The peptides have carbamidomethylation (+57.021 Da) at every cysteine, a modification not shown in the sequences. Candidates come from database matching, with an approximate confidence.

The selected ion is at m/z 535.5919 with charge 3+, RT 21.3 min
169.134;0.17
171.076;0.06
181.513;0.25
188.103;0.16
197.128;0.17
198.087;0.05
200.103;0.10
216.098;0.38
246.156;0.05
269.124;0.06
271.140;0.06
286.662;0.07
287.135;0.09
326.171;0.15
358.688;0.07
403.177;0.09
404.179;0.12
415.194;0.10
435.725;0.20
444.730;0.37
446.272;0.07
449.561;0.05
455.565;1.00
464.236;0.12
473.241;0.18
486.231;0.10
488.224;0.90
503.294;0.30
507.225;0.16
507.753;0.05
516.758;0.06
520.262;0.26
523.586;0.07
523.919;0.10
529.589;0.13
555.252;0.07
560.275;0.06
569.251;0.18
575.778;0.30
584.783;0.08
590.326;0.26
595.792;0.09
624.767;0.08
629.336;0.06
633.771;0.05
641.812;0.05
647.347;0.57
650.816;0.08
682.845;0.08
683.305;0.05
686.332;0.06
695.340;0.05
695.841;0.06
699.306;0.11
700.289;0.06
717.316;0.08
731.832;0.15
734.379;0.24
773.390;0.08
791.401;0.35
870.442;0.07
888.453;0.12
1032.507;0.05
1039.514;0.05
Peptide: NTAQASSGPGSGSGSLAR (confidence 0.99)
Mods: none; Theoretical neutral mass: 1603.7550 Da; Share of listed intensity explained: 53%; Cleavages seen: 14 of 17; Protein match: Uncharacterized protein (CHLRE_17g739201v5, A8IR09); Location: 116-133; Protein's organism: Chlamydomonas reinhardtii
Peaks accounted for:
246.156  y2
446.272  y4
503.294  y5
590.326  y6
647.347  y7
734.379  y8
791.401  y9
888.453  y10
444.730  y10++
473.241  y11++
1032.507  y12
516.758  y12++
560.275  y13++
595.792  y14++
695.340  y16++
216.098  b2
287.135  b3
415.194  b4
486.231  b5
717.316  b8
286.662  y6-H2O++
629.336  y7-H2O
358.688  y8-H2O++
773.390  y9-H2O
870.442  y10-H2O
435.725  y10-H2O++
464.236  y11-H2O++
507.753  y12-H2O++
650.816  y15-H2O++
686.332  y16-H2O++
198.087  b2-H2O
269.124  b3-H2O
555.252  b6-H2O
699.306  b8-H2O
700.289  b8-NH3
188.103  a2
529.589  parent-H2O+++
200.103  int. AQ
271.140  int. AQA
695.841  y16++ M+1

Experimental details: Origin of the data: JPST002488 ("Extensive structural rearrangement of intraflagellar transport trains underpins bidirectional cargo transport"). Biological source: Chlamydomonas reinhardtii. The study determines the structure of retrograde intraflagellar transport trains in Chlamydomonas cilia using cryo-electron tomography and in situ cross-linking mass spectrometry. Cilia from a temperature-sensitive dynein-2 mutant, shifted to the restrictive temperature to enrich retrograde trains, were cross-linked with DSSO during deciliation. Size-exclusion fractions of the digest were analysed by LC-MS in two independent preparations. Experimental condition: strain: CC-4422 (dhc1b-3, mt+); genotype: dhc1b-3 temperature-sensitive dynein-2 heavy chain mutant; material: cilia; treatment: 34 °C for 10 hours, in situ DSSO cross-linking; medium: Tris-acetate-phosphate (TAP); extract: DSSO cross-linked peptides, size exclusion chromatography fraction; fraction: SEC B12. The digesting enzyme was trypsin. Acquisition was done on Orbitrap Eclipse.